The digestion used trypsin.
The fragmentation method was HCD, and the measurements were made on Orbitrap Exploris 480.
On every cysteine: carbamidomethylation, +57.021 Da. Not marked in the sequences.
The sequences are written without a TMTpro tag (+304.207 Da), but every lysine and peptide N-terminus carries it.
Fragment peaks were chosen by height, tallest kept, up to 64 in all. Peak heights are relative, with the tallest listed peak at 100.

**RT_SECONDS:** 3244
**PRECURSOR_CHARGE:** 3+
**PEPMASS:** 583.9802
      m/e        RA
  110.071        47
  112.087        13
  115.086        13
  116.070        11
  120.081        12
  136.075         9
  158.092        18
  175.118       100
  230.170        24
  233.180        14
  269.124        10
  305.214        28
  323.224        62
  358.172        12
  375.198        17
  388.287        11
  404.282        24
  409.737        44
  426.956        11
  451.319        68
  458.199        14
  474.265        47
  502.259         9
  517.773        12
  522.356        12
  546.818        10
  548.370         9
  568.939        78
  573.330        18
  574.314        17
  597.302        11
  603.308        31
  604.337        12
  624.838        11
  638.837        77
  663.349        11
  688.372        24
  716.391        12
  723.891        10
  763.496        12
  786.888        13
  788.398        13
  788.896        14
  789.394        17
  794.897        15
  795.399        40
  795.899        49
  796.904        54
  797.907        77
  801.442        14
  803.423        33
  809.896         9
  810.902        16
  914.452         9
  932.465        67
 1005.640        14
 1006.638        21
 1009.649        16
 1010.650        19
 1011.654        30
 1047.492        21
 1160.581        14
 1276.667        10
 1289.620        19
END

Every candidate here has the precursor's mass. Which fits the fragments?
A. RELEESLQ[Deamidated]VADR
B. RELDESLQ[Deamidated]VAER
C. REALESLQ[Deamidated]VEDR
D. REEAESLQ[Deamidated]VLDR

B

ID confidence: 99%
Assigned peaks: immonium R-NH3 (112.087), y1-NH3 (158.092), y1 (175.118), whole tag (305.214), y3-NH3 (358.172), y3 (375.198), b4++ (409.737), y4 (474.265), b6++ (517.773), b2-NH3 (573.330), b7++ (574.314), y5 (603.308), b8++ (638.837), b9++ (688.372), y6 (716.391), b10++ (723.891), b4-NH3 (801.442), y7 (803.423), y8-H2O (914.452), y8 (932.465), y9 (1047.492), y10 (1160.581), b8 (1276.667), y11 (1289.620)